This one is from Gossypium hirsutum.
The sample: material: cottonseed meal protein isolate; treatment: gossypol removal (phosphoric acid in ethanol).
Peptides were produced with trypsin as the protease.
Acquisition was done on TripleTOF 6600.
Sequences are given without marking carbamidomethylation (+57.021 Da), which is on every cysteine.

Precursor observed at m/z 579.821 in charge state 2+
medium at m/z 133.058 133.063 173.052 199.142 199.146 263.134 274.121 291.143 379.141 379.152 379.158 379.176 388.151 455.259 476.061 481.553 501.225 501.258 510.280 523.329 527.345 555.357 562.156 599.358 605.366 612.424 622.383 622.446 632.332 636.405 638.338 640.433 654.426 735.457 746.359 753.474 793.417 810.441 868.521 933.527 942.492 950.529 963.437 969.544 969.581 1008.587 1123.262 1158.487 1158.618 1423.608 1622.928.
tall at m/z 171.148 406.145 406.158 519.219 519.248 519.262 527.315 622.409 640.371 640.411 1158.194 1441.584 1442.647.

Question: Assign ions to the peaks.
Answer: 133.063 (y1), 406.158 (y4), 519.248 (y5), 632.332 (y6), 746.359 (y7), 199.146 (b2), 527.315 (b5), 640.411 (b6), 753.474 (b7), 868.521 (b8), 969.544 (b9), 388.151 (y4-H2O), 501.225 (y5-H2O), 942.492 (y9-H2O), 622.383 (b6-H2O), 1008.587 (b10-H2O), 171.148 (a2)

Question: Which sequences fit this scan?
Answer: VVTINLLDTGN
Probability: 99%